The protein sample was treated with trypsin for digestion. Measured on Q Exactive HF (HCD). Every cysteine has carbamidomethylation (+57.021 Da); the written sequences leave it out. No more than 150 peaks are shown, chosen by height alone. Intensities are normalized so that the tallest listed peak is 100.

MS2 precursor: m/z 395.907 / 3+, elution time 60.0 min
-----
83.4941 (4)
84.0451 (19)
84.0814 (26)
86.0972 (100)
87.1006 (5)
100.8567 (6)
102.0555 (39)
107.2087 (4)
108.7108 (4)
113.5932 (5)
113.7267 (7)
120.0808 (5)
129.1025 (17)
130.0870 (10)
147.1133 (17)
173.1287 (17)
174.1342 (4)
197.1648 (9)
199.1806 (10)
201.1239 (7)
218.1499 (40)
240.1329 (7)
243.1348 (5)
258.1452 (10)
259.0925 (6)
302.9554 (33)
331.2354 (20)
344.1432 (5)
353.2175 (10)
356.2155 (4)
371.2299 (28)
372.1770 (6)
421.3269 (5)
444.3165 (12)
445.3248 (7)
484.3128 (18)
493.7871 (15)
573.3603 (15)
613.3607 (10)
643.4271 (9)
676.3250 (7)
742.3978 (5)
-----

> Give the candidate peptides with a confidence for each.
KELIEELIAK
ID confidence: 99%
Other possibilities: n/a

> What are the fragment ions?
{"84.0451": "Imm-E-H2O", "84.0814": "Imm-K-NH3", "86.0972": "Imm-L/I", "87.1006": "Imm-L/I+i", "102.0555": "Imm-E", "129.1025": "y_1-H2O", "130.0870": "y_1-NH3", "147.1133": "y_1", "201.1239": "y_2-NH3", "218.1499": "y_2", "240.1329": "b_2-H2O", "243.1348": "int EL", "258.1452": "b_2", "259.0925": "int EE", "331.2354": "y_3", "353.2175": "b_3-H2O", "356.2155": "int ELI", "371.2299": "b_3", "372.1770": "int IEE", "444.3165": "y_4", "484.3128": "b_4", "573.3603": "y_5", "613.3607": "b_5", "742.3978": "b_6"}

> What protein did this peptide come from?
Nucleolar protein 14 (NOP14, P78316), residues 190 to 199.

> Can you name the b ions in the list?
b2, b3, b4, b5 and b6.